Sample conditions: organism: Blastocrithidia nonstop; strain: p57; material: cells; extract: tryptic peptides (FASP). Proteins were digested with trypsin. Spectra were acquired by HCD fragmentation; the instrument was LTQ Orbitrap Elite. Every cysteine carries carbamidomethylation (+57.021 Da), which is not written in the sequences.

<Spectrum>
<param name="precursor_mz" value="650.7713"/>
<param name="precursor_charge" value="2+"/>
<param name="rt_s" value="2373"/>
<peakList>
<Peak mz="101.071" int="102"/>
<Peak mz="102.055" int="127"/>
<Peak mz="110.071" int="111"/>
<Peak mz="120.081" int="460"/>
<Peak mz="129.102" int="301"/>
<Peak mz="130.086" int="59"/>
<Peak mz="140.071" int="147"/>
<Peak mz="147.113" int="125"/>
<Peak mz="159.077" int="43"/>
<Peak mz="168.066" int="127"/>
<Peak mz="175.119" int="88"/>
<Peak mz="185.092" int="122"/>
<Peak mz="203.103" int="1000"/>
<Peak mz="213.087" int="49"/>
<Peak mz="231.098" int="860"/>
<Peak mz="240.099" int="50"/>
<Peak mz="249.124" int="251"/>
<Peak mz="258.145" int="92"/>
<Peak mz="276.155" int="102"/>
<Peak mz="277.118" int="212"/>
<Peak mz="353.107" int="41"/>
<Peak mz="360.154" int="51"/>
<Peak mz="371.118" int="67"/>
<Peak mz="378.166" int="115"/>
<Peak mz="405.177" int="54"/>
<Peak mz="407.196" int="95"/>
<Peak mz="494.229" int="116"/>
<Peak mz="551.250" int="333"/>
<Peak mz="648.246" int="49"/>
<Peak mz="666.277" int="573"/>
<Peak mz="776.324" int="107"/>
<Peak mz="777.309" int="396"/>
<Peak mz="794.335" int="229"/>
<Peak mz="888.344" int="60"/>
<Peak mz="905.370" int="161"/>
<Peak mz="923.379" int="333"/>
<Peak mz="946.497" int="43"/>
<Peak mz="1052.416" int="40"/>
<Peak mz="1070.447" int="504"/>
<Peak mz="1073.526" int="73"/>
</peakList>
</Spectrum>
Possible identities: {"TEFEENGSMEK": "99%"}
PTMs: none | Matched intensity: 77% | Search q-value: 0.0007 | Order not shown by the fragments: T1-E2, E5-N6
Fragment annotation: imm. E = 102.055, imm. F = 120.081, y1-H2O = 129.102, y1-NH3 = 130.086, y1 = 147.113, a2 = 203.103, b2-H2O = 213.087, b2 = 231.098, int(EF-CO) = 249.124, y2-H2O = 258.145, y2 = 276.155, int(EF) = 277.118, b3-H2O = 360.154, b3 = 378.166, y3 = 407.196, y4 = 494.229, y5 = 551.250, y7-H2O = 776.324, y7-NH3 = 777.309, y7 = 794.335, y8-H2O = 905.370, y8 = 923.379, y9 = 1070.447